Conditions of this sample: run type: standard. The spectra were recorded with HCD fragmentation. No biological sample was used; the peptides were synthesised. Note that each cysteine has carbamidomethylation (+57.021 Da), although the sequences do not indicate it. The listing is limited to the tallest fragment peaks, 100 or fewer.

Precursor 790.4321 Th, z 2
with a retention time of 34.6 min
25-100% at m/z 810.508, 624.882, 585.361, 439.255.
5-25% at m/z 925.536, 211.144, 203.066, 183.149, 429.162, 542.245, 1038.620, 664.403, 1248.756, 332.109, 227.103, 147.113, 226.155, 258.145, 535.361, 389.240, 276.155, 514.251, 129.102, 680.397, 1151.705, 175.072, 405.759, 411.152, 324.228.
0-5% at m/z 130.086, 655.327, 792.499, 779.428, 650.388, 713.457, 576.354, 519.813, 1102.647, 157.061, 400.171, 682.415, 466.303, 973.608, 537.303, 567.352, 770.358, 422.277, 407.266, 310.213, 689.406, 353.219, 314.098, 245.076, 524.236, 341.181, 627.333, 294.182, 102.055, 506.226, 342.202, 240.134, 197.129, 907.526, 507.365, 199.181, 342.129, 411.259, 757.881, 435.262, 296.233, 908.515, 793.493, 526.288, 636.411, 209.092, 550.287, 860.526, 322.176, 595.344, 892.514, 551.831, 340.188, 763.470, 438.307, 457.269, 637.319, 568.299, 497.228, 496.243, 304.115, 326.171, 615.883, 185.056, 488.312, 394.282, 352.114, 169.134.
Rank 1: SDEPLIDPKPVLEK
Conf.: high
Mods: none
Theoretical neutral mass: 1578.8505 Da
Bond coverage: 12 of 13
Order not fixed by the main ion series: S1-D2
Fragment annotation: {"147.11": "y1", "276.16": "y2", "389.24": "y3", "488.31": "y4", "585.36": "y5", "713.46": "y6", "810.51": "y7", "405.76": "y7^2", "925.54": "y8", "1038.62": "y9", "519.81": "y9^2", "1151.71": "y10", "576.35": "y10^2", "1248.76": "y11", "624.88": "y11^2", "689.41": "y12^2", "203.07": "b2", "332.11": "b3", "429.16": "b4", "542.25": "b5", "655.33": "b6", "770.36": "b7", "129.10": "y1-H2O", "130.09": "y1-NH3", "258.15": "y2-H2O", "567.35": "y5-H2O", "792.50": "y7-H2O", "907.53": "y8-H2O", "908.52": "y8-NH3", "680.40": "y12-H2O^2", "185.06": "b2-H2O", "314.10": "b3-H2O", "411.15": "b4-H2O", "524.24": "b5-H2O", "637.32": "b6-H2O", "175.07": "a2", "304.12": "a3", "514.25": "a5", "627.33": "a6", "169.13": "internal PV-CO", "183.15": "internal PL-CO", "197.13": "internal PV", "209.09": "internal EP-H2O", "211.14": "internal PL", "226.16": "internal PK", "227.10": "internal EP", "245.08": "internal DE", "310.21": "internal PVL", "322.18": "internal EPL-H2O", "324.23": "internal PLI", "326.17": "internal IDP", "340.19": "internal EPL", "341.18": "internal DPK", "342.13": "internal DEP", "342.20": "internal LID", "422.28": "internal PKPV", "438.31": "internal KPVL", "439.26": "internal PLID", "535.36": "internal PKPVL", "664.40": "internal PLIDPK", "102.06": "E immonium"}